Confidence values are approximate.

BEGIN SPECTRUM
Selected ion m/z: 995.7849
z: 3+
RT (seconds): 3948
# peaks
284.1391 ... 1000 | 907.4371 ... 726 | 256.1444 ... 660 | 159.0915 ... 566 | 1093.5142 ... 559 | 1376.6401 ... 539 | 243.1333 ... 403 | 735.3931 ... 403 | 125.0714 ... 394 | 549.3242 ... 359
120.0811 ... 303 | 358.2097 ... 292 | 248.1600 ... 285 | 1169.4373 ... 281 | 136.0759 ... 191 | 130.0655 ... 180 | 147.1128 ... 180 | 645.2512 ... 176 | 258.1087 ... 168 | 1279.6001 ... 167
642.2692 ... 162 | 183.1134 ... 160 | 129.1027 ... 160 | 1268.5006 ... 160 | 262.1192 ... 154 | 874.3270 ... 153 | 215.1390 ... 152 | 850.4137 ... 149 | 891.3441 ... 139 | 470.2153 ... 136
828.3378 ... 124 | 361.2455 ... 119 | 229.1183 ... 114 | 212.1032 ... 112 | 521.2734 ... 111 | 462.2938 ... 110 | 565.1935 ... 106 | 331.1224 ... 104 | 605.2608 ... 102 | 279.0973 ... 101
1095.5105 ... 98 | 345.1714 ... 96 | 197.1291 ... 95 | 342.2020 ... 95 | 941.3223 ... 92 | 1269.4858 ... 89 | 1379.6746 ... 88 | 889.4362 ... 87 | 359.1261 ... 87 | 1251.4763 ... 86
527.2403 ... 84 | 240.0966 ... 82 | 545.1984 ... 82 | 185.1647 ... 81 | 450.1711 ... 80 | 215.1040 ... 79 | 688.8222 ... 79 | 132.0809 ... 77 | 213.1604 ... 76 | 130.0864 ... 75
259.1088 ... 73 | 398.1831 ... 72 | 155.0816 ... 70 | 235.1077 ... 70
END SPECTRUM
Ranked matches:
  LDFNDDGNYDVLEVPWWGDGESTLTK (confident)
Formula: C134H189N31O47
Precursor mass error: -0.8 ppm
Intensity explained: 75%
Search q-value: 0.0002
Measured neutral mass: 2984.333 Da
Fragment assignments: immonium F = 120.0811, y1-H2O = 129.1027, y1-NH3 = 130.0864, immonium Y = 136.0759, y1 = 147.1128, immonium W = 159.0915, int(VL-CO) = 185.1647, int(VP) = 197.1291, int(VL) = 213.1604, int(DV) = 215.1040, int(TL) = 215.1390, b2 = 229.1183, int(LE) = 243.1333, y2 = 248.1600, int(PW-CO) = 256.1444, int(FN) = 262.1192, int(YD) = 279.0973, int(PW) = 284.1391, int(VLE) = 342.2020, y3 = 361.2455, y4 = 462.2938, int(PWW) = 470.2153, int(PWWG) = 527.2403, y5 = 549.3242, b5 = 605.2608, int(PWWGD) = 642.2692, y12++ = 688.8222, y7 = 735.3931, y8 = 850.4137, b8-NH3 = 874.3270, y9-H2O = 889.4362, b8 = 891.3441, y9 = 907.4371, y10 = 1093.5142, b10 = 1169.4373, b11-NH3 = 1251.4763, b11 = 1268.5006, y11 = 1279.6001, y12 = 1376.6401

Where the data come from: Sample details: material: conidial surface peptides (trypsin shaving); medium: potato dextrose agar. The digestion used trypsin. Run on Q Exactive HF.